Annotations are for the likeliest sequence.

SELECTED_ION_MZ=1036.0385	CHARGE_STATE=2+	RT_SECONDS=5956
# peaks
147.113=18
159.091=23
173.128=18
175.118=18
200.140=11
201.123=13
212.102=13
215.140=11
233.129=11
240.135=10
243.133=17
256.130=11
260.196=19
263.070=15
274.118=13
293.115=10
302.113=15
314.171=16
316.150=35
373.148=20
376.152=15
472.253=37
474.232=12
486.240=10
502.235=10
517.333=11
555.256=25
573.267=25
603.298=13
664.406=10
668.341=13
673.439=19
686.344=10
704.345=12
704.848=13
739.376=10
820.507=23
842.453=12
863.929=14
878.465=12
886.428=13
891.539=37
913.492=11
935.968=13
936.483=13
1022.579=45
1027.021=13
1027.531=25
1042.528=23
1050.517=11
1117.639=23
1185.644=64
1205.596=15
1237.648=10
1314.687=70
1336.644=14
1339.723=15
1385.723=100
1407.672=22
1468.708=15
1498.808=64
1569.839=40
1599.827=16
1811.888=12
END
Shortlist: unidentified
Measured neutral mass: 2070.062 Da

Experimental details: Sample organism: Mus musculus. Sample details: strain: NRAS-mutated mouse melanoma cells; material: cultured melanoma cells; medium: HAM F-12 with 10% fetal bovine serum; extract: anti-ARAF immunoprecipitation, on-bead tryptic digest. enzyme=trypsin. Precursors were fragmented using HCD; instrument: Q Exactive HF-X.